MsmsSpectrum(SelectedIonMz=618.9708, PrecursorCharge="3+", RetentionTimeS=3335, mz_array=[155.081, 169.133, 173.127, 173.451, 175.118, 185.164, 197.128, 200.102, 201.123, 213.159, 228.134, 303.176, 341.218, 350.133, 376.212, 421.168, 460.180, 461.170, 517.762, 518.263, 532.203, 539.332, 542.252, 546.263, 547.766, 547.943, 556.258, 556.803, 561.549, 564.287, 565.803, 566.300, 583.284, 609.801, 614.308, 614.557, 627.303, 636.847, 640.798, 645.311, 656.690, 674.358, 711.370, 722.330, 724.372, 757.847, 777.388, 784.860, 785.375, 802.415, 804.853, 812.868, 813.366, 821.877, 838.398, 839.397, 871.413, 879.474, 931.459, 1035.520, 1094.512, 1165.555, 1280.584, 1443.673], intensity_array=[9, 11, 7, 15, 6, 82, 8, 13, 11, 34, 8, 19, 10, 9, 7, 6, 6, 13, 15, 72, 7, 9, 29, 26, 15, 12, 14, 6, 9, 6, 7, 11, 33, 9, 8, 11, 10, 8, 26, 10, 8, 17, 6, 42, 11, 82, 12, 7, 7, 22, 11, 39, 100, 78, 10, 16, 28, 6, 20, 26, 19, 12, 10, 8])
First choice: IVQAYDAYEQKNEQR, probability 0.99
Calculated monoisotopic mass: 1853.8908 Da | Mass error: -0.1 ppm | Intensity explained: 62% | Cleavages seen: 13 of 14 | From protein: PhoH-like protein (ABID13_001579, A0A3E2VFI8) | Location: 308-322 | Taxon: Enterocloster citroniae | Residues the ladder does not order: N12-E13
Assigned peaks: {"y1": 175.118, "y2": 303.176, "y4": 546.263, "y5": 674.358, "y6": 802.415, "y7": 931.459, "y8": 1094.512, "y8^2+": 547.766, "y9": 1165.555, "y9^2+": 583.284, "y10": 1280.584, "y10^2+": 640.798, "y11^2+": 722.330, "y12^2+": 757.847, "y13^2+": 821.877, "y14^2+": 871.413, "b2": 213.159, "b3": 341.218, "y13-H2O^2+": 812.868, "y13-NH3^2+": 813.366, "a2": 185.164, "internal QA": 200.102, "internal VQ": 228.134, "internal AYD": 350.133, "internal YEQ": 421.168}

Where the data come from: The protease here was trypsin. Data were collected on Orbitrap Fusion.